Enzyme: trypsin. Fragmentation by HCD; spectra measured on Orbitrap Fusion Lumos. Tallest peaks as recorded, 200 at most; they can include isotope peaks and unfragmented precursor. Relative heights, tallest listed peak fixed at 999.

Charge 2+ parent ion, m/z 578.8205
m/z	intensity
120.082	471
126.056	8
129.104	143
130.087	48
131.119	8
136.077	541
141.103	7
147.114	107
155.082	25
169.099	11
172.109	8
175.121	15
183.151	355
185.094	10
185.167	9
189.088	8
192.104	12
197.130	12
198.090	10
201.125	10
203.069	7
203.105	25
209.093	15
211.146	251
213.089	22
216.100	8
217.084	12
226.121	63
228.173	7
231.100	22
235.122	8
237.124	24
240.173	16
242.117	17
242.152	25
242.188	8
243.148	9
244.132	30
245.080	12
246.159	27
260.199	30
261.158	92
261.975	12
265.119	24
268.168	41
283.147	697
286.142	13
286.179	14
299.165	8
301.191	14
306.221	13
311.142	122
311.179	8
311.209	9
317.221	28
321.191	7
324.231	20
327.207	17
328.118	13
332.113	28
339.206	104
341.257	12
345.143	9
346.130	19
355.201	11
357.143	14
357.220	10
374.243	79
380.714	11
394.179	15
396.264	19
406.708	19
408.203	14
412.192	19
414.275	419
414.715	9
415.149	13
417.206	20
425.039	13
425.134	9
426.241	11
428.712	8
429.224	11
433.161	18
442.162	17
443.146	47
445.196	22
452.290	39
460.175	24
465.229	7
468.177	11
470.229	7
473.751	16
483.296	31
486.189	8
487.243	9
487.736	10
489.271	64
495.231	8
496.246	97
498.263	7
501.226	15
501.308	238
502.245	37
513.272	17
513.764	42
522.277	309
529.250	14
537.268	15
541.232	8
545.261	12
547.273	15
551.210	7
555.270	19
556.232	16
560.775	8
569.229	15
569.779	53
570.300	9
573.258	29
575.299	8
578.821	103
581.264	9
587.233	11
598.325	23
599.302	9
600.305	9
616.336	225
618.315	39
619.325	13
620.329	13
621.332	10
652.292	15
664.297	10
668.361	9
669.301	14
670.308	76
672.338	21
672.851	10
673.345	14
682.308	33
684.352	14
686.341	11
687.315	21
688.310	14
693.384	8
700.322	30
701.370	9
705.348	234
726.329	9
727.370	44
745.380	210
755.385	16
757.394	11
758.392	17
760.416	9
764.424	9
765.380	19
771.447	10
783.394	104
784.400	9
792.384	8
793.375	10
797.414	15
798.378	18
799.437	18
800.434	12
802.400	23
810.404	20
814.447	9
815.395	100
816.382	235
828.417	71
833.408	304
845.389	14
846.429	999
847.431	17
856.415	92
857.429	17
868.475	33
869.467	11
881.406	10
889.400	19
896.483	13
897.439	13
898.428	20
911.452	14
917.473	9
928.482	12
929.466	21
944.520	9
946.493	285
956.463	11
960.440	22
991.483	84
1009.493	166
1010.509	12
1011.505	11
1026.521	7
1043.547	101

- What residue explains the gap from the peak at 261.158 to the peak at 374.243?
  Gap of 113.085 observed, consistent with residue mass 113.084 for leucine or isoleucine (L/I).

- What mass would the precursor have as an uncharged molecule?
  Applying (m/z − 1.00728) × 2 yields 1155.626 Da.

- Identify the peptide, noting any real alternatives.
  LPIQSEDLNK
Conf.: 99%

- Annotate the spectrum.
  147.114: y1+, 261.158: y2+, 374.243: y3+, 489.271: y4+, 618.315: y5+, 705.348: y6+, 833.408: y7+, 417.206: y7++, 946.493: y8+, 473.751: y8++, 1043.547: y9+, 522.277: y9++, 211.146: b2+, 324.231: b3+, 452.290: b4+, 783.394: b7+, 896.483: b8+, 129.104: y1-H2O+, 130.087: y1-NH3+, 243.148: y2-H2O+, 244.132: y2-NH3+, 357.220: y3-NH3+, 600.305: y5-H2O+, 815.395: y7-H2O+, 816.382: y7-NH3+, 408.203: y7-H2O++, 928.482: y8-H2O+, 929.466: y8-NH3+, 1026.521: y9-NH3+, 513.272: y9-H2O++, 513.764: y9-NH3++, 306.221: b3-H2O+, 765.380: b7-H2O+, 183.151: a2+, 578.821: p++, 332.113: SED internal, 339.206: PIQ internal, 345.143: QSE internal, 426.241: PIQS internal, 445.196: SEDL internal, 460.175: QSED internal, 670.308: PIQSED internal, 784.400: b7+ iso1
Further peaks fit a co-eluting peptide: FYTEDSPGLK/2 at m/z 578.79, with 260.199: y2+, 311.142: b2+, 317.221: y3+, 412.192: b3+, 414.275: y4+, 501.308: y5+, 541.232: b4+, 616.336: y6+, 745.380: y7+, 846.429: y8+, 1009.493: y9+